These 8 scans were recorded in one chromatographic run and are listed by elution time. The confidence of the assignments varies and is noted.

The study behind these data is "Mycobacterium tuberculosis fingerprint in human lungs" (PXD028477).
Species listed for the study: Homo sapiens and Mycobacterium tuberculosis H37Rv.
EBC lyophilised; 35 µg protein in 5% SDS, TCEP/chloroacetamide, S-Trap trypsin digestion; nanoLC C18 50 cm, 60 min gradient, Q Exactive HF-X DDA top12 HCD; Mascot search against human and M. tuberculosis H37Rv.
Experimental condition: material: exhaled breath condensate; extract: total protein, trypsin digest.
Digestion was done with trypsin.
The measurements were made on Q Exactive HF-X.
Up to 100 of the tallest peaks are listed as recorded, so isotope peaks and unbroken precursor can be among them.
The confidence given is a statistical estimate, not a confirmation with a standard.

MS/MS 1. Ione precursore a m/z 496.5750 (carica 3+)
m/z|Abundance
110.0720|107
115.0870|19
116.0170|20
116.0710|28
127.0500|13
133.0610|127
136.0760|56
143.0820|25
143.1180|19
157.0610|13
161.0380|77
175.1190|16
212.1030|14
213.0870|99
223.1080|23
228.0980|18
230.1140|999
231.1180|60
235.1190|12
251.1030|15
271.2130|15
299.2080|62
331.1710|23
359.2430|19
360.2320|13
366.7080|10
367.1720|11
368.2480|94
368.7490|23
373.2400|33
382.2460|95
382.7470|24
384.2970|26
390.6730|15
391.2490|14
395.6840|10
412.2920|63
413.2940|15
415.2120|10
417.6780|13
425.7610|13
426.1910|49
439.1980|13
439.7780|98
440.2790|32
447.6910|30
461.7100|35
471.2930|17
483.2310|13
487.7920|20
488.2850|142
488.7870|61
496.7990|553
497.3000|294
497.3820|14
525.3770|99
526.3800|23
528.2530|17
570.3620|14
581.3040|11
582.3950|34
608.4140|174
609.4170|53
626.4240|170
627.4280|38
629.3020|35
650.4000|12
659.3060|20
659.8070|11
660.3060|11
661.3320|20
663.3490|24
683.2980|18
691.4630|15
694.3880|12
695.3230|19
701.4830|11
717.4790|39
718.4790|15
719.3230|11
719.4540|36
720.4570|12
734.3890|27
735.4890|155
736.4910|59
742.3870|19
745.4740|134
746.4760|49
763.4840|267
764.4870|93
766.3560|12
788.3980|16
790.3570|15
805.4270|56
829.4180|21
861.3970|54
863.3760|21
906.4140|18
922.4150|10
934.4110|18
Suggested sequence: unknown

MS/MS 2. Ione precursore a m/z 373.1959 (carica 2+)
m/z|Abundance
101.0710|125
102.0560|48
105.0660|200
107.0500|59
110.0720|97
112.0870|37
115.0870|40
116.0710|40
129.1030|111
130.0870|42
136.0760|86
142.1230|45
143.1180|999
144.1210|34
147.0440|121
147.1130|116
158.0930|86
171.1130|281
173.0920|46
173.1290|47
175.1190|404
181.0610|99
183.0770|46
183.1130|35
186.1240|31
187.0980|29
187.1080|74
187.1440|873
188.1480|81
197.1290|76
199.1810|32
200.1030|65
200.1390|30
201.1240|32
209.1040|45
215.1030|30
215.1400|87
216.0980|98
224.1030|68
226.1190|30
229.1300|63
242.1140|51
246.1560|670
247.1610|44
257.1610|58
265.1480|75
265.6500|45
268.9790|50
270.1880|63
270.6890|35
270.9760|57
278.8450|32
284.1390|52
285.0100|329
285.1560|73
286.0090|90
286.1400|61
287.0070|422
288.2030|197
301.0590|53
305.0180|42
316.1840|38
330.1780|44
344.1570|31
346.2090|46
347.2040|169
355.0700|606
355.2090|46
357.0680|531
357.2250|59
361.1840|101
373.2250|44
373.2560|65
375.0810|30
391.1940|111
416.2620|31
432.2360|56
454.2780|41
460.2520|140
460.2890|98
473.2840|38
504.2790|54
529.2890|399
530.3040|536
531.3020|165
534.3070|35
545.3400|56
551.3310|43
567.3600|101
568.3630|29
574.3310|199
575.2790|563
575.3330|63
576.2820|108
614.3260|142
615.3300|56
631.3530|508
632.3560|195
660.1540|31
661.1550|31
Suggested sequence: GLDVDAR (moderate, 65%)
Peak assignments: 112.0870 -> R-NH3 immonium | 143.1180 -> a2 | 144.1210 -> a2 M+1 | 158.0930 -> y1-NH3 | 171.1130 -> b2 | 175.1190 -> y1 | 229.1300 -> y2-NH3 | 246.1560 -> y2 | 247.1610 -> y2 M+1 | 286.1400 -> b3 | 344.1570 -> y3-NH3 | 361.1840 -> y3 | 460.2520 -> y4 | 575.2790 -> y5 | 576.2820 -> y5 M+1

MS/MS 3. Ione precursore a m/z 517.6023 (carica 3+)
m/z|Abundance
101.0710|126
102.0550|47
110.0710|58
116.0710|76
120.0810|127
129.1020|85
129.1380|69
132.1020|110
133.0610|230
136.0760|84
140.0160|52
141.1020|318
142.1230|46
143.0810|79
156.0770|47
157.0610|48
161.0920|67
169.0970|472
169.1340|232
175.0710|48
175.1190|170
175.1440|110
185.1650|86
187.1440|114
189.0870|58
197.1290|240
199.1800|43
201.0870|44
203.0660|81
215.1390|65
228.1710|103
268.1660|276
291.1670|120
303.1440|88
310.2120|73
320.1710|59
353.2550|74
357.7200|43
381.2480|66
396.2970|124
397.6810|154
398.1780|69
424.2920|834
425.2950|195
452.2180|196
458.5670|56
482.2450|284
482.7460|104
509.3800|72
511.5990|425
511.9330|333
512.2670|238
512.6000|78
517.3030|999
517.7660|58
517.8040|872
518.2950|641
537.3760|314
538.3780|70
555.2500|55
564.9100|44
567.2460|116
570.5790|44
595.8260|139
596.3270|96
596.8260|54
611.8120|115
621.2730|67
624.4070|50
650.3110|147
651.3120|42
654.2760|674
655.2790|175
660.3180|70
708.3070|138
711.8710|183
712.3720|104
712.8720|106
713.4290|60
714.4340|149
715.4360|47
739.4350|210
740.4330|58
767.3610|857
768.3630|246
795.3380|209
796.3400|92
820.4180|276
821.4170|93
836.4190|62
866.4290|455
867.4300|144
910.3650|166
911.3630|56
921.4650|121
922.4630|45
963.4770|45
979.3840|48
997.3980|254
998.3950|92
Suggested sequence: unknown

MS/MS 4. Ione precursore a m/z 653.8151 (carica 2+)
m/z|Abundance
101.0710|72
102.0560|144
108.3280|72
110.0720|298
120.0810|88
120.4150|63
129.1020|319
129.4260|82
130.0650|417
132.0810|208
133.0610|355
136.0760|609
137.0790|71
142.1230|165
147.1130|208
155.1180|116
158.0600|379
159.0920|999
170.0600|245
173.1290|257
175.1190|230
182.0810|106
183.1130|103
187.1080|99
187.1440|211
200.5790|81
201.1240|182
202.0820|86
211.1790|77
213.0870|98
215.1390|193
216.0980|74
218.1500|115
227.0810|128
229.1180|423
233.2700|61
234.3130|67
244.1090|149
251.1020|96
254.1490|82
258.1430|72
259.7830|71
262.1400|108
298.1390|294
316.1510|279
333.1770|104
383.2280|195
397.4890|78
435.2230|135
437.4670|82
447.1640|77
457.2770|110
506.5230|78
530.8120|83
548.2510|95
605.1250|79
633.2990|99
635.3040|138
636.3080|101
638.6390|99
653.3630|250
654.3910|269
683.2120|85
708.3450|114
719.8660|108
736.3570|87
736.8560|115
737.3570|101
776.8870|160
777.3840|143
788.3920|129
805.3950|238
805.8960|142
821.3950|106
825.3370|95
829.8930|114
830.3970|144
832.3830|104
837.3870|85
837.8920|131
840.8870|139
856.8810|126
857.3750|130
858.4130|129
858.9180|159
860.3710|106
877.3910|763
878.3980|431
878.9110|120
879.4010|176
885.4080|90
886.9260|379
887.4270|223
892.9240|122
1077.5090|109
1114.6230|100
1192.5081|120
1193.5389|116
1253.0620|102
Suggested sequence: unknown

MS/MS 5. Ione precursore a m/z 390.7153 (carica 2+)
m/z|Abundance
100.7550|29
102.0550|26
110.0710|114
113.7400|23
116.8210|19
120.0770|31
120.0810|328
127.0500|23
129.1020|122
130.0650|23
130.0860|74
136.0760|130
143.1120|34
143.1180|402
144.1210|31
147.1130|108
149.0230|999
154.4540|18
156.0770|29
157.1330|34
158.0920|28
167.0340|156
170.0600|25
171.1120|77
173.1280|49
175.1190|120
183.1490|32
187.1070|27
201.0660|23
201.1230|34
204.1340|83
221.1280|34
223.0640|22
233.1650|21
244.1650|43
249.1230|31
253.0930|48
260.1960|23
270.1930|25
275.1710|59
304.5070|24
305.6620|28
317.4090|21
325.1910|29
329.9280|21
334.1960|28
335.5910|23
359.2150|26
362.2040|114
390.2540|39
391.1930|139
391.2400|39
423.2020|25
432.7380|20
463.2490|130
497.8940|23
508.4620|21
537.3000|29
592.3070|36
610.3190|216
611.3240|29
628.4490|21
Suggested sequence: GLFTSAGK (very high, 98%)
Order taken from the database: G1-L2
Peak assignments: 120.0810 -> F immonium | 129.1020 -> y1-H2O | 130.0860 -> y1-NH3 | 143.1180 -> a2 | 144.1210 -> a2 M+1 | 147.1130 -> y1 | 171.1120 -> b2 | 187.1070 -> y2-NH3 | 204.1340 -> y2 | 275.1710 -> y3 | 305.6620 -> y6++ | 362.2040 -> y4 | 463.2490 -> y5 | 592.3070 -> y6-H2O | 610.3190 -> y6 | 611.3240 -> y6 M+1

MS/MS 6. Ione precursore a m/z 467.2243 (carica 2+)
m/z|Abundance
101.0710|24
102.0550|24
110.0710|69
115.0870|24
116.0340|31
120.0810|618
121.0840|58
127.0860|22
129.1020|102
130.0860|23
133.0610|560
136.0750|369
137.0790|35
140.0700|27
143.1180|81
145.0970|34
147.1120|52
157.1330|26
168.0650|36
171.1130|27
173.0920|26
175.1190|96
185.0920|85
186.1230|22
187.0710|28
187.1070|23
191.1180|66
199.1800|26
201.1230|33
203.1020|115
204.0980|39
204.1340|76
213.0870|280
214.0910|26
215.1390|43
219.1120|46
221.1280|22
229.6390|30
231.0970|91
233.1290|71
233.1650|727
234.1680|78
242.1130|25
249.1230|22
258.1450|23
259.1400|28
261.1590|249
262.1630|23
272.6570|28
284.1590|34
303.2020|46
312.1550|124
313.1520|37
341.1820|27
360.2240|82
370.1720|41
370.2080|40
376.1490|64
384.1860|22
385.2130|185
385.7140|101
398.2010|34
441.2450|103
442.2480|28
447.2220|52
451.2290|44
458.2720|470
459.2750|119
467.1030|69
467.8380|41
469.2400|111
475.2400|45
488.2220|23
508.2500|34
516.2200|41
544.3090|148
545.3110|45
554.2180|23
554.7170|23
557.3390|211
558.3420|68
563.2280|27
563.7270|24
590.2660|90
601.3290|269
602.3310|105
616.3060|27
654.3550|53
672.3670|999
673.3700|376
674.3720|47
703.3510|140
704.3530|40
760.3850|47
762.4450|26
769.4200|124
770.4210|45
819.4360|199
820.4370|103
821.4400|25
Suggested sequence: TEIDNWR (low, 50%)
Peak assignments: 102.0550 -> E immonium | 175.1190 -> y1 | 203.1020 -> a2 | 213.0870 -> b2-H2O | 214.0910 -> b2-H2O M+1 | 231.0970 -> b2 | 475.2400 -> y3 | 590.2660 -> y4 | 703.3510 -> y5 | 704.3530 -> y5 M+1
Likely interfering peptide: YPDVPVSR/2 at m/z 466.74, with 376.1490 -> b3 | 458.2720 -> y4 | 557.3390 -> y5 | 672.3670 -> y6 | 769.4200 -> y7

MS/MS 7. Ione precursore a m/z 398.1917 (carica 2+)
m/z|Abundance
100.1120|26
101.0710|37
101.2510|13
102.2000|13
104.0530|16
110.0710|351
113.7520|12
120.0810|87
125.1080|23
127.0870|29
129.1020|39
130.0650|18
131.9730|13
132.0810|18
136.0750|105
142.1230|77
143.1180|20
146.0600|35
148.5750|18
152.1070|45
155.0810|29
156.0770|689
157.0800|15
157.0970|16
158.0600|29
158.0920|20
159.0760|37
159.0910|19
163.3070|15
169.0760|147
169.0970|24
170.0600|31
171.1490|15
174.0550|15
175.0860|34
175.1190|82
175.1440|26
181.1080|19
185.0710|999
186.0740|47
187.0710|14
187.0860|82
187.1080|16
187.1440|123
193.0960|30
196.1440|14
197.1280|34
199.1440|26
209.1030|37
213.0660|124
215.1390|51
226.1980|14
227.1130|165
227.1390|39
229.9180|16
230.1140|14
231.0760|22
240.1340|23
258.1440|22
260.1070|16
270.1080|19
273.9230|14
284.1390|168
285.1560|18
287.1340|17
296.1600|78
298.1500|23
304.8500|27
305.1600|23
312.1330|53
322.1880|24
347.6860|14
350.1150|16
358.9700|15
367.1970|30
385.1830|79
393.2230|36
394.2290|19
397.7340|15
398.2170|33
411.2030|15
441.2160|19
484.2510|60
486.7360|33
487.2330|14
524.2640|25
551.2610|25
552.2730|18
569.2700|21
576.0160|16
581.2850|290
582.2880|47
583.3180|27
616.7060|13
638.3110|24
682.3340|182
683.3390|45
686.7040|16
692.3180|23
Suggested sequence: none found

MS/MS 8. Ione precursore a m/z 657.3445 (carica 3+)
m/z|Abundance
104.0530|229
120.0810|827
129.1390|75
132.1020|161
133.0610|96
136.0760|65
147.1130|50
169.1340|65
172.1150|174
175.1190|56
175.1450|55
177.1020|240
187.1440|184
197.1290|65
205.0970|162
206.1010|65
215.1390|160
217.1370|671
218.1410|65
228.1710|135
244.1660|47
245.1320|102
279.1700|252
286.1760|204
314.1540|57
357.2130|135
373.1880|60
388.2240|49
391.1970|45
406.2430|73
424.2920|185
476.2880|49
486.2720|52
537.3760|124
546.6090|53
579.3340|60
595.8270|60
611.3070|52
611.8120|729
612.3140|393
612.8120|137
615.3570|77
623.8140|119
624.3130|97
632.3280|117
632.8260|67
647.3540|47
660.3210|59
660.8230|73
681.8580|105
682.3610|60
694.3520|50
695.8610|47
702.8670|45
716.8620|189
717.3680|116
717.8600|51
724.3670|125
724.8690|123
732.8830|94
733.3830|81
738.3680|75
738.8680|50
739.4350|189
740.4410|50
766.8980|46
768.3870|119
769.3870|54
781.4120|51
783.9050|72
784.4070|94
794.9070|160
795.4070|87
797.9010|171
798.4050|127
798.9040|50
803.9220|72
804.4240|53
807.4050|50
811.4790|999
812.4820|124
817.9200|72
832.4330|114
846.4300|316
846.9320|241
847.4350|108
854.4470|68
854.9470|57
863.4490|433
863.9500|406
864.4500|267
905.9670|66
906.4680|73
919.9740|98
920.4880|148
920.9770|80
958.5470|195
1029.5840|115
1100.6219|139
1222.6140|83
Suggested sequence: unknown
A peptide near this m/z would explain some peaks: TLAAFPVAAAQVR/2 at m/z 657.88, with 175.1190 -> y1 | 215.1390 -> b2 | 286.1760 -> b3 | 357.2130 -> b4 | 615.3570 -> y6 | 811.4790 -> y8 | 958.5470 -> y9 | 1029.5840 -> y10 | 1100.6219 -> y11